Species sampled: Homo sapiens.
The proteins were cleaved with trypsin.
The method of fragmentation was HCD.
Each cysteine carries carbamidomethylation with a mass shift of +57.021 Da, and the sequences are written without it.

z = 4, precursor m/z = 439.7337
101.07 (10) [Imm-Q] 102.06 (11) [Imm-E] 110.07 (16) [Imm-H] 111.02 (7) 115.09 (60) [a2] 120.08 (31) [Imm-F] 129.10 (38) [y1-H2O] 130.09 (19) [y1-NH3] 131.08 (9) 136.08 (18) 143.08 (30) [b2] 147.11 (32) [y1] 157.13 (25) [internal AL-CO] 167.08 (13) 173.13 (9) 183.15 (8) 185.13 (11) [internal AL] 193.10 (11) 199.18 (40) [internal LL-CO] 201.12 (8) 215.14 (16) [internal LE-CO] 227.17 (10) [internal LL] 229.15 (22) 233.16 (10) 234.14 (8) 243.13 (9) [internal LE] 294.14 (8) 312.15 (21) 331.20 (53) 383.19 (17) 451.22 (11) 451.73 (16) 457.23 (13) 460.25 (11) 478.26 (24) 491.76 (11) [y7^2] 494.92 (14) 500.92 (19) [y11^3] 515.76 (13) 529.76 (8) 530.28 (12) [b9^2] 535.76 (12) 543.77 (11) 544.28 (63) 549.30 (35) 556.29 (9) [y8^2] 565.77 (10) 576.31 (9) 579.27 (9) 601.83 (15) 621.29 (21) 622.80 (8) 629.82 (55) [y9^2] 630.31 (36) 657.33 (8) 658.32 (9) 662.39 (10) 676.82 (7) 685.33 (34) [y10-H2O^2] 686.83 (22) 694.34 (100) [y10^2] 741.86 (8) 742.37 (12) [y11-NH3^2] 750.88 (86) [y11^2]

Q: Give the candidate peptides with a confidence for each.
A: {"AALLEFEERERQHK": 0.99}

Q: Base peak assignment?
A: m/z 694.34 is labelled y10^2, which refers to the last 10 residues (EFEERERQHK), charge 2+.

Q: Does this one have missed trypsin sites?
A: Number missed: 2, directly after R9 and R11.

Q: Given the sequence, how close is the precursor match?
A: That is an error of -0.4 ppm, since the calculated m/z is 439.7339.